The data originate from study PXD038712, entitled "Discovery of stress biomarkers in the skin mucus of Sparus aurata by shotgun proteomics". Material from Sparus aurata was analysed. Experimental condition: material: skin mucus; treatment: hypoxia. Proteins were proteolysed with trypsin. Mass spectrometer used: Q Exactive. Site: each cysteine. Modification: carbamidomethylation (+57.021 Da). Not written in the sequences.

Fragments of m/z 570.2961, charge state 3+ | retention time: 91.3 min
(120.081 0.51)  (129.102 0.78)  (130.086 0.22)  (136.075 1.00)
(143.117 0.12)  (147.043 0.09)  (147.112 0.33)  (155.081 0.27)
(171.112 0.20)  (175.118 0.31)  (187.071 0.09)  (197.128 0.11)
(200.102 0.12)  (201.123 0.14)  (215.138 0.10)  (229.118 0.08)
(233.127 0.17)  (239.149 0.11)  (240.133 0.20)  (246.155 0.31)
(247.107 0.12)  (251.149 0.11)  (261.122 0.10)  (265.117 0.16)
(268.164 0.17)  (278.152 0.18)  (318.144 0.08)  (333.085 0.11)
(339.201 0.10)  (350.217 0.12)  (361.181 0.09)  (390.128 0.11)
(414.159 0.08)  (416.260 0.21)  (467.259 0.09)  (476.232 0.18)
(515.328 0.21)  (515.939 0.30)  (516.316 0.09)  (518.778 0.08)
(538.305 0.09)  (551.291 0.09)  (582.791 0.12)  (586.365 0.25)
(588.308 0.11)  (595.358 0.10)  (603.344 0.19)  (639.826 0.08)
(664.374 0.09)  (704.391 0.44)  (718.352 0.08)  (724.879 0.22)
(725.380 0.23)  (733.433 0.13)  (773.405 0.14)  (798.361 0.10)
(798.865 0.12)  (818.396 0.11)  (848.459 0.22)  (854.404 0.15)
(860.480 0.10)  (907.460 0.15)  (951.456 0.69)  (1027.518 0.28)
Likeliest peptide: YPGLAQKPGGSDFLMK
Probability: 99%
Next best: none
Modified residues: none; Molecular formula: C78H121N19O22S; Precursor error: +0.6 ppm; Bonds covered: 9 of 15; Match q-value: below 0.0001; Protein's organism: Sparus aurata; Observed mass: 1707.866 Da; Stretches of unproven order: A5-K7, G9-D12, F13-L14
Fragment annotation:
(120.081 0.51)[Imm-F]  (129.102 0.78)[y1-H2O]  (130.086 0.22)[y1-NH3]  (136.075 1.00)[Imm-Y]
(143.117 0.12)[none]  (147.043 0.09)[none]  (147.112 0.33)[y1]  (155.081 0.27)[none]
(171.112 0.20)[none]  (175.118 0.31)[none]  (187.071 0.09)[none]  (197.128 0.11)[none]
(200.102 0.12)[none]  (201.123 0.14)[none]  (215.138 0.10)[none]  (229.118 0.08)[none]
(233.127 0.17)[a2]  (239.149 0.11)[none]  (240.133 0.20)[none]  (246.155 0.31)[none]
(247.107 0.12)[none]  (251.149 0.11)[none]  (261.122 0.10)[b2]  (265.117 0.16)[none]
(268.164 0.17)[internal PGL]  (278.152 0.18)[y2]  (318.144 0.08)[b3]  (333.085 0.11)[none]
(339.201 0.10)[internal PGLA]  (350.217 0.12)[none]  (361.181 0.09)[none]  (390.128 0.11)[none]
(414.159 0.08)[internal PGGSD]  (416.260 0.21)[none]  (467.259 0.09)[internal PGLAQ]  (476.232 0.18)[y9++]
(515.328 0.21)[none]  (515.939 0.30)[y15+++]  (516.316 0.09)[none]  (518.778 0.08)[none]
(538.305 0.09)[y4]  (551.291 0.09)[none]  (582.791 0.12)[none]  (586.365 0.25)[none]
(588.308 0.11)[none]  (595.358 0.10)[internal PGLAQK]  (603.344 0.19)[none]  (639.826 0.08)[y12++]
(664.374 0.09)[none]  (704.391 0.44)[none]  (718.352 0.08)[none]  (724.879 0.22)[y14++]
(725.380 0.23)[y14++ iso1]  (733.433 0.13)[none]  (773.405 0.14)[y15++]  (798.361 0.10)[none]
(798.865 0.12)[none]  (818.396 0.11)[none]  (848.459 0.22)[none]  (854.404 0.15)[y8]
(860.480 0.10)[none]  (907.460 0.15)[none]  (951.456 0.69)[y9]  (1027.518 0.28)[none]
Apparently also in the isolation window: LHVSNLGEGVTSEVLR, charge 3, m/z 570.65; its peaks: y1 175.118, b2 251.149, b3 350.217, b5 551.291, y5 603.344, b6 664.374, y6 704.391, y8 860.480, b9 907.460